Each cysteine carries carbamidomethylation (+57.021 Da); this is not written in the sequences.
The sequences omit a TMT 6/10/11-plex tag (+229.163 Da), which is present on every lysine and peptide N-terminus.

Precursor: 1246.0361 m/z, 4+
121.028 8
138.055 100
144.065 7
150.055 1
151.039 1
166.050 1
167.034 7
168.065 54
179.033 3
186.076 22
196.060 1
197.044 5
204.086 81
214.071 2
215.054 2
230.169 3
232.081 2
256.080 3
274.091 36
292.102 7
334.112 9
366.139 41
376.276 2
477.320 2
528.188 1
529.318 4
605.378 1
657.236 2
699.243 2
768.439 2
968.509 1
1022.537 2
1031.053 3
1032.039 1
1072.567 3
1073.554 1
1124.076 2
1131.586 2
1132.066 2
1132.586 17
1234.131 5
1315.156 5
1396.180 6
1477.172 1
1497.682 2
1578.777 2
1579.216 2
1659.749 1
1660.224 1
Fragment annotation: 376.28 = y(1) +K | 477.32 = y(2) +T | 605.38 = y(3) +Q | 768.44 = y(4) +Y | 968.51 = y(6) +AE | 1131.59 = y(7) +Y | 529.32 = b(3) +ALD | 138.06 = HexNAc fragment | 144.07 = HexNAc fragment | 168.07 = HexNAc-2H2O | 186.08 = HexNAc-H2O | 204.09 = HexNAc | 274.09 = NeuAc-H2O | 292.10 = NeuAc | 366.14 = HexHexNAc | 528.19 = Hex2HexNAc | 657.24 = HexHexNAcNeuAc | 1031.05 = Y0(2+) | 1132.59 = Y1(2+) | 1234.13 = Y2(2+) | 1315.16 = Y3(2+) | 1396.18 = Y4(2+) | 230.17 = intact tag
Candidate sequences:
* ALDNSSLYAEYQTK, glycosylated (about 2920 Da of glycan, composition uncertain), 90%

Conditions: Material from Equus caballus was analysed. The sample: material: saliva; mixed conditions: acute abdominal disease and healthy horses with pooled internal standard. The protease here was trypsin. Instrument: Q Exactive Plus.